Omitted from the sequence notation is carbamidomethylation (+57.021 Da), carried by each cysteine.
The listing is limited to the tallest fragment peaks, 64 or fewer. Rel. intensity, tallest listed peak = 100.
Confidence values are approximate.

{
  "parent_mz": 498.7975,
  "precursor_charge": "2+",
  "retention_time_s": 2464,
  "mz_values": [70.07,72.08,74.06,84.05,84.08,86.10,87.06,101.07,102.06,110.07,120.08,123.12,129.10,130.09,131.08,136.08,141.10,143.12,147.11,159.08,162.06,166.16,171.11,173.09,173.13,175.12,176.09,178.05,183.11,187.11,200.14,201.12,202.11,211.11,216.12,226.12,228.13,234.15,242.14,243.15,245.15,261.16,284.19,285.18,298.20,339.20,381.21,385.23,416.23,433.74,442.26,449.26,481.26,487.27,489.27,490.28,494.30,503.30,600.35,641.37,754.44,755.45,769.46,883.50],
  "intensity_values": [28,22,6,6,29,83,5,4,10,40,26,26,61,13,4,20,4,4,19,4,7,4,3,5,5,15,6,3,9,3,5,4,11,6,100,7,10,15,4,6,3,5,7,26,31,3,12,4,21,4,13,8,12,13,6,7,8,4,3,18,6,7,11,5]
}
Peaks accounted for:
147.11,y1
234.15,y2
381.21,y3
494.30,y4
641.37,y5
769.46,y6
883.50,y7
442.26,y7²⁺
228.13,b2
503.30,b4
129.10,y1-H2O
130.09,y1-NH3
433.74,y7-NH3²⁺
211.11,b2-NH3
339.20,b3-NH3
243.15,b4-H2O²⁺
200.14,a2
490.28,p-NH3²⁺
84.08,K-NH3 immonium
86.10,L/I immonium
87.06,N immonium
120.08,F immonium
Top hit: LNKFLFSK (confidence 0.99)
Monoisotopic mass: 995.5804 Da
Mass error: +0.0 ppm
Intensity explained: 41%
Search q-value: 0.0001
Stretches of unproven order: none

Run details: The material is from Ectocarpus siliculosus. Experimental condition: strain: Ec32; material: histones from isolated nuclei; extract: acid-extracted histones, SDS-PAGE gel band, protease digest. The protease used was trypsin. The spectra come from Q Exactive HF-X, and fragmentation was by HCD.